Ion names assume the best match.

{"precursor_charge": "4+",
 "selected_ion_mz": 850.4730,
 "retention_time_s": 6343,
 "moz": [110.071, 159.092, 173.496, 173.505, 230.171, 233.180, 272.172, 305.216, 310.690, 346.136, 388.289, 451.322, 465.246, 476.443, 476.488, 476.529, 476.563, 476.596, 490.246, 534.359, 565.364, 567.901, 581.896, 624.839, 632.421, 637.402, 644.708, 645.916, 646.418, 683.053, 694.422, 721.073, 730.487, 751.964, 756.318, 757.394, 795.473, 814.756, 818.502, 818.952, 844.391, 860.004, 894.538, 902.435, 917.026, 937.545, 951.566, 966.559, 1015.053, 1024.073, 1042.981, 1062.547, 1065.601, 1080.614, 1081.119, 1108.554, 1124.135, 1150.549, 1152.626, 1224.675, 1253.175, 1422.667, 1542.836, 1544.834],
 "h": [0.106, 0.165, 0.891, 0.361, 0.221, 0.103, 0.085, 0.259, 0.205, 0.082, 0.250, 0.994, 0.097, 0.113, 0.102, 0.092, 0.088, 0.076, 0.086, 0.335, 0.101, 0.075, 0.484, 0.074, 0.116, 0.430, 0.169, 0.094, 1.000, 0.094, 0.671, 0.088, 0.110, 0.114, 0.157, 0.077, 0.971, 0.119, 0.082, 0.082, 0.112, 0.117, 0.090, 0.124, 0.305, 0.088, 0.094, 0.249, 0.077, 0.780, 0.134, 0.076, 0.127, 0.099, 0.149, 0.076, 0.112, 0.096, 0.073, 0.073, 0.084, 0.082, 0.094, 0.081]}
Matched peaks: 159.092: imm. W; 305.216: tag ion; 310.690: y2-NH3++; 451.322: y1; 534.359: b2; 581.896: b5++; 637.402: y2; 644.708: b12+++; 646.418: b6++; 683.053: b13+++; 694.422: y3; 730.487: b4; 751.964: b8++; 795.473: y4; 860.004: b10++; 894.538: y5; 917.026: b11++; 951.566: y6; 966.559: b12++; 1024.073: b13++; 1065.601: y8; 1080.614: b14++; 1081.119: b14++ isotope; 1124.135: b15++; 1224.675: b18++; 1253.175: b19++
Top hit: (tmtpro)-KTPVK(tmtpro)EPNSENVDISSGGGVTGWK(tmtpro)
Estimated confidence: 60%
Could also be: K(tmtpro)TPVK(tmtpro)EPNSENVDISSGGGVTGWK(tmtpro) 40%
Localization is not certain.
From protein: Ras-related protein Rab-10 (Rab10, P61027); Location: 173-196; Organism: Mus musculus

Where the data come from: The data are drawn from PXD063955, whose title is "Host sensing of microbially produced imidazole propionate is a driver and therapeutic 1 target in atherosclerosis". The biological material was derived from Mus musculus. Protein digestion was performed with trypsin. MS2 spectra: HCD, acquired on Orbitrap Fusion.